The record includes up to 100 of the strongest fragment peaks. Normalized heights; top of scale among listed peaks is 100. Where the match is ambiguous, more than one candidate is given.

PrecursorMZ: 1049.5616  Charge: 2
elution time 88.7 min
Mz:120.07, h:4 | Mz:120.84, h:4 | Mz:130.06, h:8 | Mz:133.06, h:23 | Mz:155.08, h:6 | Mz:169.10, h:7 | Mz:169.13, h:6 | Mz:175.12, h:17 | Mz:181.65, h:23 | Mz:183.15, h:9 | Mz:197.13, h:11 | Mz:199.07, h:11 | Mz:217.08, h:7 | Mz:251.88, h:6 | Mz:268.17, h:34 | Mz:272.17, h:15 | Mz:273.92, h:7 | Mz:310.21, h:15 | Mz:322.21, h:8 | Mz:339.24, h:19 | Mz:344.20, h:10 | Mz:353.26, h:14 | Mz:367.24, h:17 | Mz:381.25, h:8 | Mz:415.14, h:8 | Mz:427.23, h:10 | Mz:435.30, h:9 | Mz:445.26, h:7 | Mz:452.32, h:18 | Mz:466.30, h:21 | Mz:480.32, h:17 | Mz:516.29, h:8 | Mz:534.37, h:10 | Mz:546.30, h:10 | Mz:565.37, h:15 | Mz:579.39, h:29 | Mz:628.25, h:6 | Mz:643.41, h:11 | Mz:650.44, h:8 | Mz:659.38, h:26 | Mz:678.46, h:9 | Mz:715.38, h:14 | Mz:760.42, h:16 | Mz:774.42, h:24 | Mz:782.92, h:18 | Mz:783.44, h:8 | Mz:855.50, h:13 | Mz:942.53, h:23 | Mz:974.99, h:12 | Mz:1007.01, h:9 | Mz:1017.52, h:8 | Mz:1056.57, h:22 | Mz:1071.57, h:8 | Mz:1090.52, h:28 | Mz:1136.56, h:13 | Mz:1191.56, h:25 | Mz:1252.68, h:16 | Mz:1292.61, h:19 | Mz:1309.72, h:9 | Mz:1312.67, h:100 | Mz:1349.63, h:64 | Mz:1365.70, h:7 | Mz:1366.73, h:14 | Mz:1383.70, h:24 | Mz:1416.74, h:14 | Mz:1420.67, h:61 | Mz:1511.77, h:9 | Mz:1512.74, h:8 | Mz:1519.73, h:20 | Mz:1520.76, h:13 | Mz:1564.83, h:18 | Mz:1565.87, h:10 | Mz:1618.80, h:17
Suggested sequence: IGPLVVVAGTTGSGDDIAAQTR 99%
Modifications: none
Chemical formula: C89H152N26O32
Mass error: +1.0 ppm
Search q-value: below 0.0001
Source protein: Conserved protein (Rv2704, I6YA21)
Position in protein: 26-47
Species: Mycobacterium tuberculosis
Labelled peaks: y_1 at 175.12 | y_5 at 546.30 | y_6 at 659.38 | y_7 at 774.42 | y_11 at 1090.52 | y_12 at 1191.56 | y_13 at 1292.61 | y_14 at 1349.63 | y_15 at 1420.67 | y_16 at 1519.73 | y_17 at 1618.80 | b_3 at 268.17 | b_4 at 381.25 | b_5 at 480.32 | b_6 at 579.39 | b_7 at 678.46 | a_4 at 353.26 | a_5 at 452.32 | internal PLV at 310.21 | internal GPLV at 367.24
Probable second peptide in the scan: APVFTAGAAPSGPVDC[Carbamidomethyl]VVQVR (2+, m/z 1049.54): b_2 at 169.10 | b_8 at 715.38 | y_6 at 760.42 | y_9 at 1071.57 | y_12 at 1312.67 | y_13 at 1383.70 | y_15 at 1511.77

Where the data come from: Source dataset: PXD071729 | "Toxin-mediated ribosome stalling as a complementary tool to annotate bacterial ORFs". Derived from Mycobacterium tuberculosis H37Rv. Digestion protease: trypsin. Instrument = Orbitrap Eclipse.